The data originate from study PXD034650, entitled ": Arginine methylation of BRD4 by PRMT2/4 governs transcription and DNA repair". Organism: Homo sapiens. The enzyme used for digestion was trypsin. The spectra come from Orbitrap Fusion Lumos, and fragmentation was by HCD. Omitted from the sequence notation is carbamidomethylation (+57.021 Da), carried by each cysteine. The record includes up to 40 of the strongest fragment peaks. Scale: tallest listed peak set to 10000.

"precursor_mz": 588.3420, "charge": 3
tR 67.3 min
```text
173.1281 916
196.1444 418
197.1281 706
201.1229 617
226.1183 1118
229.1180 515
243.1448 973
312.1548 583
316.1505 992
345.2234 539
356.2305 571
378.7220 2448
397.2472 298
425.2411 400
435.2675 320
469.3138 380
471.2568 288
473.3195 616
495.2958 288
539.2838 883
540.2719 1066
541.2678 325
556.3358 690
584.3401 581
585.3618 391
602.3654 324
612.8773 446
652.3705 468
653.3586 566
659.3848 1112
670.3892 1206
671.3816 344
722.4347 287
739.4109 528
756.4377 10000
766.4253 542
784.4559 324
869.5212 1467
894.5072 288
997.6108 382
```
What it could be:
1) (-17.03)-QLSLNINKLPGDK(+14.02)LGR (0.80)
2) (-17.03)-QLSLNINKLPGD(+14.02)KLGR (0.10)
The peaks do not settle the modification site.
Precursor neutral mass: 1762.004 Da
Identified fragments (top candidate): [(173.1281, "int(LS-CO)"), (197.1281, "a2+"), (201.1229, "int(LS)"), (243.1448, "int(NK)"), (312.1548, "b3+"), (345.2234, "y3+"), (356.2305, "int(INK)"), (378.7220, "y7++"), (397.2472, "a4+"), (425.2411, "b4+"), (435.2675, "y8++"), (469.3138, "int(INKL)"), (495.2958, "b9-H2O++"), (539.2838, "b5+"), (556.3358, "y10++"), (602.3654, "y5+"), (612.8773, "y11++"), (652.3705, "b6+"), (659.3848, "y6+"), (739.4109, "y7-NH3+"), (756.4377, "y7+"), (869.5212, "y8+"), (894.5072, "b8+"), (997.6108, "y9+")]